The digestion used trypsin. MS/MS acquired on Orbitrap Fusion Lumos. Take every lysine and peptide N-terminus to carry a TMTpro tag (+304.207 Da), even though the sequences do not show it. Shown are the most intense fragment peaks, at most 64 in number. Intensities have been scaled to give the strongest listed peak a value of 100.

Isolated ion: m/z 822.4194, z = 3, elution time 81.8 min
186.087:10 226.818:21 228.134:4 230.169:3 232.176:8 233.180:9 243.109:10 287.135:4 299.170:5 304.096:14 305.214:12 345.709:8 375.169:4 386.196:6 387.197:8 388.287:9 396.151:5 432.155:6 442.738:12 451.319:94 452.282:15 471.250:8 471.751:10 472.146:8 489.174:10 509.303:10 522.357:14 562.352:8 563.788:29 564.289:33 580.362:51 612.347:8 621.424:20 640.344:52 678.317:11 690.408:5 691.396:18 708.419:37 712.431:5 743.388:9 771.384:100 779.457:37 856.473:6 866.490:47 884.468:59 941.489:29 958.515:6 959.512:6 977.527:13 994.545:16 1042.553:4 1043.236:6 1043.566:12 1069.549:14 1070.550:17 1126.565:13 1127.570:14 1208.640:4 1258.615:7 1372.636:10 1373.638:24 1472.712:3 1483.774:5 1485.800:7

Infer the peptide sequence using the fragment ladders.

Precursor m/z 822.4194 at 3+ works out to 2464.236 Da neutral mass.

y series (read from the C-terminus; start 19.018, water plus a proton):
y1 451.319: +432.301 = K(+304.21)
y2 580.362: +129.043 = E
y3 708.419: +128.057 = Q
y4 779.457: +71.038 = A
y5 866.490: +87.033 = S
y6 994.545: +128.055 = Q
y8 1208.640: +214.095 = maybe D + V; order not shown
Between the last y ion and the whole peptide (MH+): 1256.60 = a gap, left open

b ladder, read from the N-terminal end, beginning with a proton (1.007):
b1 452.282: +451.275 = F with the terminal +304.21
b2 509.303: +57.021 = G
b3 640.344: +131.041 = M
b4 771.384: +131.040 = M
b5 884.468: +113.084 = L/I
b6 941.489: +57.021 = G
b7 1069.549: +128.060 = Q
b8 1126.565: +57.016 = G
b10 1372.636: +246.071 = maybe D + M; order not shown

From b 1126.565, y 1208.640 and the neutral mass: 131.05 = M
From b 1372.636, y 1208.640 and the neutral mass: 115.03 = D
From b 1372.636, y 994.545 and the neutral mass: 99.07 = V

FGMMLGQGMDVQSAQEK, calculated mass 2464.241 Da, is the peptide that was matched. Telling L from I takes more than these masses.

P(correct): 0.99
What each peak is:
ion	m/z
GQ internal	186.09
VQ internal	228.13
GQG internal	243.11
QSA internal	287.14
LGQ internal	299.17
GMD internal	304.10
cleaved tag	305.21
y3-H2O++	345.71
QGMD internal	432.16
y1+	451.32
b1+	452.28
b2+	509.30
y2-H2O+	562.35
y2+	580.36
a3+	612.35
b3+	640.34
y3-H2O+	690.41
y3-NH3+	691.40
y3+	708.42
a4+	743.39
b4+	771.38
y4+	779.46
a5+	856.47
y5+	866.49
b5+	884.47
b6+	941.49
y6-NH3+	977.53
y6+	994.55
b7+	1069.55
b7+ iso1	1070.55
b8+	1126.57
b8+ iso1	1127.57
y8+	1208.64
b10+	1372.64